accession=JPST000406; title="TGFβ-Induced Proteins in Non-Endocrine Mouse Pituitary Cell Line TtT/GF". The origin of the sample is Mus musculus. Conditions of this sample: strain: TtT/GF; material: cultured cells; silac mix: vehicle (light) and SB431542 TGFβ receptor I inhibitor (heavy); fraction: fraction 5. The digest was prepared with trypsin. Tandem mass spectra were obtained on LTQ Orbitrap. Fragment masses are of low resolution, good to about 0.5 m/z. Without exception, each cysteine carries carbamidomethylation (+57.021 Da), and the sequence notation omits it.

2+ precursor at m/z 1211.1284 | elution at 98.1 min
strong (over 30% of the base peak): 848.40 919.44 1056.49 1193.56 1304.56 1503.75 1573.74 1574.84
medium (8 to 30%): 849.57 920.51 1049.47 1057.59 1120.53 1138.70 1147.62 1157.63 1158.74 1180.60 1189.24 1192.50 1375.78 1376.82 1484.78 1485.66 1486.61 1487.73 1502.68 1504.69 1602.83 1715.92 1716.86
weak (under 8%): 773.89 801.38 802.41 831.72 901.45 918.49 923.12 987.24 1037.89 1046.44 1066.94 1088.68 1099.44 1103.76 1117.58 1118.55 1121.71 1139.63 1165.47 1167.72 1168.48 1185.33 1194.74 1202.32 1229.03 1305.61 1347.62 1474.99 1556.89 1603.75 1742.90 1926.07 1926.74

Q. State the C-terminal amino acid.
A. R (arginine).

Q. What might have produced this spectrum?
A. VFTTQELVQAFTHAPAALEADR(+6)
P(correct): 99%

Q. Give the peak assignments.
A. 848.40 = y8, 919.44 = y9, 1056.49 = y10, 1157.63 = y11, 1304.56 = y12, 1375.78 = y13, 1503.75 = y14, 1602.83 = y15, 1715.92 = y16, 923.12 = y17 2+, 918.49 = b8, 1046.44 = b9, 1117.58 = b10, 1502.68 = b13, 1573.74 = b14, 1926.07 = b18, 1486.61 = y14-NH3, 801.38 = b7-H2O, 802.41 = b7-NH3, 1099.44 = b10-H2O, 1347.62 = b12-H2O, 1484.78 = b13-H2O, 849.57 = y8 isotope, 920.51 = y9 isotope, 1057.59 = y10 isotope, 1118.55 = b10 isotope, 1158.74 = y11 isotope, 1305.61 = y12 isotope, 1376.82 = y13 isotope, 1487.73 = y14-NH3 isotope, 1504.69 = y14 isotope, 1574.84 = b14 isotope, 1603.75 = y15 isotope, 1716.86 = y16 isotope

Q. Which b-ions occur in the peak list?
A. b8, b9, b10, b13, b14 and b18.

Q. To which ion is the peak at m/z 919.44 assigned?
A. The peak at m/z 919.44 is y9: the last 9 residues (APAALEADR), charge 1+.

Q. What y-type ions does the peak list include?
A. y8, y9, y10, y11, y12, y13, y14, y15, y16 and y17.

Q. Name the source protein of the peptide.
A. Activator of 90 kDa heat shock protein ATPase homolog 1 (Ahsa1, Q8BK64), residues 225 to 246.